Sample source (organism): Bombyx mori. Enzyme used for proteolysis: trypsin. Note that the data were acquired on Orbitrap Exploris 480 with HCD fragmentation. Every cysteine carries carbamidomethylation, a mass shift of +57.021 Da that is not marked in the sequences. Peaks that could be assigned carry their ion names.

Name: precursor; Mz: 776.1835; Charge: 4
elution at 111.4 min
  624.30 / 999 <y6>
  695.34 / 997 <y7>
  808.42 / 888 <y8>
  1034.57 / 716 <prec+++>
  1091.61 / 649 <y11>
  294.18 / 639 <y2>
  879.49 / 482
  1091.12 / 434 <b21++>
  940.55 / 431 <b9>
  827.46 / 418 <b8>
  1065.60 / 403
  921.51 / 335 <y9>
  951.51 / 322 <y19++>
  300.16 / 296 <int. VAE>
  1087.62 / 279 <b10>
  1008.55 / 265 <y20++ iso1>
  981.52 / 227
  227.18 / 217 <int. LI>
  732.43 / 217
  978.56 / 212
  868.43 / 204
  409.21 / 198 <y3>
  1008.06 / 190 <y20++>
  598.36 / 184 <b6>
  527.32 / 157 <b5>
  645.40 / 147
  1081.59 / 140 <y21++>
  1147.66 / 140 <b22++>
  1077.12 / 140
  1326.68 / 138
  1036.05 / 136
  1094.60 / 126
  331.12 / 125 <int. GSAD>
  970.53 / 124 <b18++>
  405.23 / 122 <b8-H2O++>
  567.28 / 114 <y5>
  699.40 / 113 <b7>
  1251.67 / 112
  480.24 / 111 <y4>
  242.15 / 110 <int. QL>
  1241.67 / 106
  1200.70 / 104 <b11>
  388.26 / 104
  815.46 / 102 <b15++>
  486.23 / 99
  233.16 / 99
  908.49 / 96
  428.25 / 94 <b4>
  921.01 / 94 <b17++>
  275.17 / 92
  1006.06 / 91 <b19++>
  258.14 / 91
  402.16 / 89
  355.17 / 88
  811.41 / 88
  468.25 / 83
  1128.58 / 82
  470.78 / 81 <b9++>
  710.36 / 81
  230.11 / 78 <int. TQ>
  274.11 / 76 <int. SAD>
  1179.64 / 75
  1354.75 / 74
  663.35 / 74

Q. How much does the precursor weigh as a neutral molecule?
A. 3100.705 Da, found by subtracting 1.00728 from the m/z and multiplying the difference by 4.

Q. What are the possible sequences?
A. KVAEVATQLFISADRPNVAGLILAGSADFK (0.99)

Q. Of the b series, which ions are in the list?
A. b4, b5, b6, b7, b8, b9, b10, b11, b15, b17, b18, b19, b21 and b22.

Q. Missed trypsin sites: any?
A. The count is 1, after K1.